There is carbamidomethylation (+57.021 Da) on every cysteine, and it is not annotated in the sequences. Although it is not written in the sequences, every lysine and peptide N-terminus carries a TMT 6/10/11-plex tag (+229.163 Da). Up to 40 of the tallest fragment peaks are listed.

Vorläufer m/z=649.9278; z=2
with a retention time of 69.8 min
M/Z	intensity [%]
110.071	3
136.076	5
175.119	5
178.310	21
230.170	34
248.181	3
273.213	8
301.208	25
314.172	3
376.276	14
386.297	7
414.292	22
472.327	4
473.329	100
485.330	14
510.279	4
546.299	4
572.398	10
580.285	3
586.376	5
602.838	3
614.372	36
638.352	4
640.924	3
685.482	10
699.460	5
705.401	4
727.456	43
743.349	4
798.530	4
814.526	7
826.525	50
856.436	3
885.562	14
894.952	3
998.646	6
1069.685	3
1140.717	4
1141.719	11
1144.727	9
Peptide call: AIAELVPK (0.99)
Modifications: only the fixed ones | Formula: C55[13C]8H109N11[15N]2O15 | Precursor error: +2.7 ppm | Explained intensity: 81% | Bond coverage: 7 of 7 | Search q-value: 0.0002 | Stretches of unproven order: none
Interpreted peaks: tag ion = 230.170 | a1 = 273.213 | b1 = 301.208 | internal IAE = 314.172 | y1 = 376.276 | a2 = 386.297 | b2 = 414.292 | y2 = 473.329 | b3 = 485.330 | y3 = 572.398 | a4 = 586.376 | b4 = 614.372 | p-H2O^2 = 640.924 | y4 = 685.482 | a5 = 699.460 | b5 = 727.456 | a6 = 798.530 | y5 = 814.526 | b6 = 826.525 | y6 = 885.562 | y7 = 998.646

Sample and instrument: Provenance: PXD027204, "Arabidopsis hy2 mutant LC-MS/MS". The sample derives from Arabidopsis thaliana. The proteins had been digested by trypsin. Acquired on Orbitrap Fusion Lumos with HCD.